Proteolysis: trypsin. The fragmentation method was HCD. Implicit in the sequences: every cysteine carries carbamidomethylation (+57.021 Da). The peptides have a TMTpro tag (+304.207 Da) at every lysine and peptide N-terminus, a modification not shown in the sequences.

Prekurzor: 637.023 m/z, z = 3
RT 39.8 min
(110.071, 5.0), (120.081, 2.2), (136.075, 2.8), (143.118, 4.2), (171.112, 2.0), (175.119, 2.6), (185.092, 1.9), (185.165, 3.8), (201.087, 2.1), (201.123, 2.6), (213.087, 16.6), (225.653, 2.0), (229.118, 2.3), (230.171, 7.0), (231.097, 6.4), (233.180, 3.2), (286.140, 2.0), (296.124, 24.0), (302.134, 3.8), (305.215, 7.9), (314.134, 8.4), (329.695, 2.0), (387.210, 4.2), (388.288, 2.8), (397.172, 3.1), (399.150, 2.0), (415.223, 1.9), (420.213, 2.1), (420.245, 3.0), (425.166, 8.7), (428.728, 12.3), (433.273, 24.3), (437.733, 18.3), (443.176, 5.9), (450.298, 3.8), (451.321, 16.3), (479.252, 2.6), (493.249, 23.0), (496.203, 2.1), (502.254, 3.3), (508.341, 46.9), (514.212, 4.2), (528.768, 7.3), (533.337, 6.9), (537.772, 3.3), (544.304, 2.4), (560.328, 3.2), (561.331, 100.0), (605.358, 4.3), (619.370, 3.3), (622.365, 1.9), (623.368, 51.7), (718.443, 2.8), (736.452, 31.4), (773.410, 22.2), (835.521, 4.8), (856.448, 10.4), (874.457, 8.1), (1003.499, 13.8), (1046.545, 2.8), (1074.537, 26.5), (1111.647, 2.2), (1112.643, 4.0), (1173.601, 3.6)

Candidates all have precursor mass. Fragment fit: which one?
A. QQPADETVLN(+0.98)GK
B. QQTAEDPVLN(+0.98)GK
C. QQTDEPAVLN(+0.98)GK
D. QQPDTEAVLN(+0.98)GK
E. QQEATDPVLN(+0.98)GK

Option D. How many b and y ions match? 9 for A, 9 for B, 10 for C, 12 for D and 9 for E.

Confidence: high, 99%
Ions assigned:
ion	m/z
AV-CO internal	143.118
AV internal	171.112
PD-CO internal	185.092
EA internal	201.087
LN(+0.98)-CO internal	201.123
PD internal	213.087
LN(+0.98) internal	229.118
TE internal	231.097
LN(+0.98)G internal	286.140
PDT-H2O internal	296.124
TEA internal	302.134
cleaved tag	305.215
PDT internal	314.134
b1	433.273
PDTE internal	443.176
y1	451.321
y2	508.341
PDTEA internal	514.212
a2	533.337
b2-NH3	544.304
b2	561.331
y3-H2O	605.358
y3	623.368
y4-H2O	718.443
y4	736.452
b4	773.410
y5	835.521
b5-H2O	856.448
b5	874.457
b6	1003.499
a7	1046.545
b7	1074.537
b8	1173.601